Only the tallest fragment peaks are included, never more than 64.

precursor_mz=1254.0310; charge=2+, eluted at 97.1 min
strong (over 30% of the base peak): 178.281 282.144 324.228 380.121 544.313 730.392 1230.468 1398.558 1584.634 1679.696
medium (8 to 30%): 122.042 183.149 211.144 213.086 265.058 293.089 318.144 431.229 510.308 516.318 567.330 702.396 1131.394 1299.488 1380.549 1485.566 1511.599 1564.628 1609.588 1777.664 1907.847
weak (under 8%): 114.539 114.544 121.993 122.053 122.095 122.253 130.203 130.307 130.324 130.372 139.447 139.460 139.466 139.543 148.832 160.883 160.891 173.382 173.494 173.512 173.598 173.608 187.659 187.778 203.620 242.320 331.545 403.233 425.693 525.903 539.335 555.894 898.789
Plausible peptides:
1. GYPLLWPAPC(+57.02)C(+57.02)SC(+57.02)HSELVPS(+79.97)P 90%
Mods: carbamidomethylation on C10, carbamidomethylation on C11, carbamidomethylation on C13 and phosphorylation on S20
Chemical formula: C108H160N27O34PS3
Theoretical neutral mass: 2506.0521 Da
Precursor error: -1.8 ppm
Bonds covered: 6 of 20
Organism: Homo sapiens
Measured neutral mass: 2506.047 Da
Order not fixed by the main ion series: G1-P3, P7-A8, P9-V18, P19-P21
Identified fragments: 265.058 -> y2-H2O, 282.144 -> y3-H3PO4, 318.144 -> b3, 324.228 -> internal PLL, 380.121 -> y3, 403.233 -> a4, 431.229 -> b4, 510.308 -> internal PLLW, 516.318 -> a5, 544.313 -> b5, 702.396 -> a6, 730.392 -> b6, 1511.599 -> y13-H3PO4, 1609.588 -> y13, 1679.696 -> y15-H3PO4, 1777.664 -> y15

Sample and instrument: The sample was prepared from Homo sapiens. Conditions of this sample: strain: U2OS; material: cells; genotype: overexpression of TMEM55B-GFP; extract: GFP immunoprecipitation, gel bands. Enzymatic digestion was performed using trypsin. Run on Orbitrap Fusion Lumos, fragmented with HCD.